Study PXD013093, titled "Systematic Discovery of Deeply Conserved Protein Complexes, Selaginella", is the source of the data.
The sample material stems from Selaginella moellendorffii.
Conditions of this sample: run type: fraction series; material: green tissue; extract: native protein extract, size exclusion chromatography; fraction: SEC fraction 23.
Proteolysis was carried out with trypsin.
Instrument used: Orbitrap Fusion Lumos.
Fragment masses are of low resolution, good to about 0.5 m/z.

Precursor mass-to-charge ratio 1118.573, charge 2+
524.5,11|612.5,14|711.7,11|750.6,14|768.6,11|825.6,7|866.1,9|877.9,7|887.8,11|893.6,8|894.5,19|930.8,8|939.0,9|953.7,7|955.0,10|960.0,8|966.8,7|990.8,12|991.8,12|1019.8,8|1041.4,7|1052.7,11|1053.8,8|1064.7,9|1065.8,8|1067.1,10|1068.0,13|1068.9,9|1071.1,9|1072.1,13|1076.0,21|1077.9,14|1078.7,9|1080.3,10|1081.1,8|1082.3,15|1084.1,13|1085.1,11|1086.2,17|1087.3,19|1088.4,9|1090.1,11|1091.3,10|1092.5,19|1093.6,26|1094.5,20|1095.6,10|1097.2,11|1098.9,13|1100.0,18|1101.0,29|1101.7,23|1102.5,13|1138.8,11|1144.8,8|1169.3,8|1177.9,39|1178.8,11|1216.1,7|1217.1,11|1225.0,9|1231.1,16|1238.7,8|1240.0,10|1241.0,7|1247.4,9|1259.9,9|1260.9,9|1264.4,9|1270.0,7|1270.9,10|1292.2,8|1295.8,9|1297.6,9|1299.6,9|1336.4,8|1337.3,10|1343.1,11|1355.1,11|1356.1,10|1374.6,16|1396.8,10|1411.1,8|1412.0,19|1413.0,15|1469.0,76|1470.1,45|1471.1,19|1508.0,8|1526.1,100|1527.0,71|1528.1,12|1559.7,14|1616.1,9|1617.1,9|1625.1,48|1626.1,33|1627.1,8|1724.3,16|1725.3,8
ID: AQELAVVGGGDTATEEALYLTK [high, 99%]
Modifications: none; Formula: C97H158N24O36; Calculated mass: 2235.1271 Da; Cleavages seen: 12 of 21; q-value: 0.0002; Observed mass: 2235.131 Da; Stretches of unproven order: A1-E3, L4-A5, E15-L18, Y19-K22
Matched peaks:
* 524.5 = y4+
* 612.5 = b6+
* 711.7 = b7+
* 750.6 = b8-H2O+
* 768.6 = b8+
* 825.6 = b9+
* 955.0 = y19++
* 966.8 = y8+
* 1068.0 = y9+
* 1068.9 = y9+ isotope
* 1098.9 = b12+
* 1138.8 = y10+
* 1240.0 = y11+
* 1241.0 = y11+ isotope
* 1270.9 = b14+
* 1355.1 = y12+
* 1356.1 = y12+ isotope
* 1412.0 = y13+
* 1413.0 = y13+ isotope
* 1469.0 = y14+
* 1470.1 = y14+ isotope
* 1508.0 = y15-H2O+
* 1526.1 = y15+
* 1527.0 = y15+ isotope
* 1625.1 = y16+
* 1626.1 = y16+ isotope
* 1724.3 = y17+
* 1725.3 = y17+ isotope